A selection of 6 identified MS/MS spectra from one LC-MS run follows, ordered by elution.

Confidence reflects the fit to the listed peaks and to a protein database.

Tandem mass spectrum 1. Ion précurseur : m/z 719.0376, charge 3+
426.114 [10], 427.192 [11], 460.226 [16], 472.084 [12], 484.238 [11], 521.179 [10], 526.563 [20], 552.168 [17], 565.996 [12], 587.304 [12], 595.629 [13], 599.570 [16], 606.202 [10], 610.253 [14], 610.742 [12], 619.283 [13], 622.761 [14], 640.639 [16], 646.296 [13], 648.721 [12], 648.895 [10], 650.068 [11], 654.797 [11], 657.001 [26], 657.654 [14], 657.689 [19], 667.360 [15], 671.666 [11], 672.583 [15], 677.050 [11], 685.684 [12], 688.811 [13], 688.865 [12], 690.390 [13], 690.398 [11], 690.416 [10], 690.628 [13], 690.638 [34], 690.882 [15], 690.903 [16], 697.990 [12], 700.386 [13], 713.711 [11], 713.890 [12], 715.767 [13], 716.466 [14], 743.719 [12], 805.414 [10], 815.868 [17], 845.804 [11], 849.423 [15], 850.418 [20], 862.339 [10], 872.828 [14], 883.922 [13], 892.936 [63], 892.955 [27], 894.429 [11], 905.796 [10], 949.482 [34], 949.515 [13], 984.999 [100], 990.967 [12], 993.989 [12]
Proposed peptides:
1) SVALSGTNHEHDQPAHLTLK, 90%
Mods: none
Bond coverage: 5 of 19
Ions assigned: {"984.999": "y18 2+", "892.936": "y16 2+", "949.482": "y17 2+", "657.001": "y18 3+", "850.418": "b9-NH3", "849.423": "y15 2+", "688.811": "b13 2+", "883.922": "y16-H2O 2+"}

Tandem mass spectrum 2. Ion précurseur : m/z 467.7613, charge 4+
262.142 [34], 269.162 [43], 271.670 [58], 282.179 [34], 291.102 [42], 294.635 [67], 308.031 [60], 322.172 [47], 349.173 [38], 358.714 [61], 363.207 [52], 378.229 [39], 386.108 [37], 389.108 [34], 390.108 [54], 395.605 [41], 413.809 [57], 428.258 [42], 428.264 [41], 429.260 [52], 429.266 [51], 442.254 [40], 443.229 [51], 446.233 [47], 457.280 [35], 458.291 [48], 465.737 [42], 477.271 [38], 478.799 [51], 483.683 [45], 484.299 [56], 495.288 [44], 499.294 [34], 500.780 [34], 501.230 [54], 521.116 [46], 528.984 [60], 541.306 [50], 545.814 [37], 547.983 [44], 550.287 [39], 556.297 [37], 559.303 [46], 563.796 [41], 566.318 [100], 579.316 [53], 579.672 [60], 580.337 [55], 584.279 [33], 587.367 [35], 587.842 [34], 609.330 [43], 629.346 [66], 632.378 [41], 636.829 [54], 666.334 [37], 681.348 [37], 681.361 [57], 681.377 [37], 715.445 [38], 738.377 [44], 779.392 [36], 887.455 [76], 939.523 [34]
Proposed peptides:
1) LGRTWKGAIFGGFKSKD, 90%
Mods: none
Bond coverage: 8 of 16
Ions assigned: {"681.361": "y6", "363.207": "b6-NH3 2+", "443.229": "y8 2+", "738.377": "y7", "428.264": "b4", "563.796": "y11 2+", "349.173": "y3", "477.271": "y4", "262.142": "y2"}

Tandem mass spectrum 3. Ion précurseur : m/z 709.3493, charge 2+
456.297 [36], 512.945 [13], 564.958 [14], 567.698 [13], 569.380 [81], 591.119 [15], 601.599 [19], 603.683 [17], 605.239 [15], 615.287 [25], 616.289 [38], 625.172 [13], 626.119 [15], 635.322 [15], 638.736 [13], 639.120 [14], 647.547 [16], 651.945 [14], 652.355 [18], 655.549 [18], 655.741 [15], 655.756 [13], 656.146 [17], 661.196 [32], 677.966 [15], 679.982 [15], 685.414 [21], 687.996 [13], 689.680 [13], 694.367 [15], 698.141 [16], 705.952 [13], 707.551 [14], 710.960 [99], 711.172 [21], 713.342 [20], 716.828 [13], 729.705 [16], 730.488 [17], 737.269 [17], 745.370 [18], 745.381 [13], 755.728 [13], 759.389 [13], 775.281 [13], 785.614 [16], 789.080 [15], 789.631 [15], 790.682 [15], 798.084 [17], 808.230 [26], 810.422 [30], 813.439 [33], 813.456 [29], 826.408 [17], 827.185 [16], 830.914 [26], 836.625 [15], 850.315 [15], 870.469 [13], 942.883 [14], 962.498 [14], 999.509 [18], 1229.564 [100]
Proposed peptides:
1) RSLVIDEGEDDLG, 99%
Mods: none
Bond coverage: 6 of 12
Ions assigned: {"1229.564": "b11", "569.380": "b5", "456.297": "b4", "813.439": "b7", "615.287": "b11 2+", "999.509": "b9", "605.239": "y6", "870.469": "b8"}

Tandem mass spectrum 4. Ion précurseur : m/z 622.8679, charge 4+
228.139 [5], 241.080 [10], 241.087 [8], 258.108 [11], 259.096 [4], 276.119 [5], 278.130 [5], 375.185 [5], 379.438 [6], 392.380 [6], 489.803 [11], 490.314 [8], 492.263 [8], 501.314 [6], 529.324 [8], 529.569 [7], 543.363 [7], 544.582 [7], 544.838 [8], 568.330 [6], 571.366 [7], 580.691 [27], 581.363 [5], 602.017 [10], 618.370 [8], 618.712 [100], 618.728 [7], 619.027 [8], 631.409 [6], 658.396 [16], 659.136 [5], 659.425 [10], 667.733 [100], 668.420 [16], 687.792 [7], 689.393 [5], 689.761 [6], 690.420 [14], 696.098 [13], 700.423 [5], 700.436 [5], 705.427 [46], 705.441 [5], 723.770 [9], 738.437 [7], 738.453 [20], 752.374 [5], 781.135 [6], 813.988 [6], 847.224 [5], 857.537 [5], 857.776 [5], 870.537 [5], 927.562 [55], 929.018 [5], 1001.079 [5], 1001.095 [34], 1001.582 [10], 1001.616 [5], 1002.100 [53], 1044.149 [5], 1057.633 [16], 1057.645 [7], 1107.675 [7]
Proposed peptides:
1) GRSIKKAFLSPRTALINFLVQE, 90%
Mods: none
Bond coverage: 9 of 21
Ions assigned: {"667.733": "b18 3+", "618.712": "b17 3+", "927.562": "b17 2+", "705.427": "b19 3+", "1001.095": "b18 2+", "580.691": "b16 3+", "738.453": "b20 3+", "1057.633": "b19 2+", "258.108": "y2-H2O", "544.838": "b10 2+", "618.370": "parent-H2O 4+", "501.314": "b9 2+", "813.988": "b15 2+", "781.135": "b21 3+", "375.185": "y3", "276.119": "y2", "1001.616": "b9", "870.537": "b16 2+", "259.096": "y2-NH3"}

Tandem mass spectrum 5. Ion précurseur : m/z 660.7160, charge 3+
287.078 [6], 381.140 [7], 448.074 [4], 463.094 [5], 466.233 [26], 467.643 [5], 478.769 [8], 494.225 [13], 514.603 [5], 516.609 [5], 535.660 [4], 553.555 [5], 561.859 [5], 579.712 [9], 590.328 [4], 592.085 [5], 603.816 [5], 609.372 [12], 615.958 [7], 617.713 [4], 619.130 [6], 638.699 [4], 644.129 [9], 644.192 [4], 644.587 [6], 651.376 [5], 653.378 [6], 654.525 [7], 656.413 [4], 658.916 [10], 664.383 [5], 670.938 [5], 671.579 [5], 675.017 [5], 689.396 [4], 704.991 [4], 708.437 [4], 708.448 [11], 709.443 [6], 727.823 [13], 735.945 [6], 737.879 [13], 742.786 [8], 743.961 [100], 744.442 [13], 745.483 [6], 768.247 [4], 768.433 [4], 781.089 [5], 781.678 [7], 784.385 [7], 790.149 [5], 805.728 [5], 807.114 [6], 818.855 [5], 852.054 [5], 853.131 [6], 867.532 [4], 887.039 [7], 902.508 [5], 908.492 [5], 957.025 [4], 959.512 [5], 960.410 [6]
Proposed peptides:
1) [-17.0265]-QPDGIAVVGIFLKIGREKG, 90%
Mods: cyclisation to pyroglutamate on the N-terminus
Bond coverage: 5 of 18
Ions assigned: {"743.961": "y14 2+", "466.233": "a5", "494.225": "b5", "609.372": "y11 2+", "658.916": "y12 2+", "381.140": "b4", "708.437": "y13 2+"}

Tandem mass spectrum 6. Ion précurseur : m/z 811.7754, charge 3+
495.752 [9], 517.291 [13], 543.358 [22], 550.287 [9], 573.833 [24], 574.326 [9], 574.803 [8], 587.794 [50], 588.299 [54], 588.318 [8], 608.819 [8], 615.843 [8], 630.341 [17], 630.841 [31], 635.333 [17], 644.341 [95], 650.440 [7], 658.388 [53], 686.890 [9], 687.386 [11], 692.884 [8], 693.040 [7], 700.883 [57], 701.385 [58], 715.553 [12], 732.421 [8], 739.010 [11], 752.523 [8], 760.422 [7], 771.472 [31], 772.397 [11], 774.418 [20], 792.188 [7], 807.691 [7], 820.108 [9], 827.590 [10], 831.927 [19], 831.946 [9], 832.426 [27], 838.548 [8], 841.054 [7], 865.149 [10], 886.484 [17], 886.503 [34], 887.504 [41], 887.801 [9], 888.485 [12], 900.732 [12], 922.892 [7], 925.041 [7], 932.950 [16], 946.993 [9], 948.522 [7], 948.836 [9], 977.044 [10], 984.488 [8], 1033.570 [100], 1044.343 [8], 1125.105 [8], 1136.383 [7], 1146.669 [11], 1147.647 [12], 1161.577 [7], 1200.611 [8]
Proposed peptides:
1) IAGSAERSPTFGLLFDIDGVLVR, 90%
Mods: none
Bond coverage: 10 of 22
Ions assigned: {"1033.570": "y9", "644.341": "b13 2+", "701.385": "b14 2+ isotope", "700.883": "b14 2+", "588.299": "b12 2+ isotope", "658.388": "y6", "587.794": "b12 2+", "886.503": "y8", "771.472": "y7", "832.426": "b16 2+ isotope", "573.833": "y10 2+", "543.358": "y5", "774.418": "b15 2+", "831.927": "b16 2+", "635.333": "b13-H2O 2+", "517.291": "y9 2+", "888.485": "b17 2+", "772.397": "b8", "1146.669": "y10", "550.287": "b11-H2O 2+", "1125.105": "y21 2+", "732.421": "y13 2+"}

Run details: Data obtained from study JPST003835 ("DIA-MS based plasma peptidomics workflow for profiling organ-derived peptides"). The sample was taken from Mus musculus. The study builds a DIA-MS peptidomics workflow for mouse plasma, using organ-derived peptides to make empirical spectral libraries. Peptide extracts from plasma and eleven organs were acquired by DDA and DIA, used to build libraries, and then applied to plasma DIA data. Sample conditions: material: liver; extract: endogenous peptide extract. The analysis was done without digesting the sample with a protease. Instrument = timsTOF HT.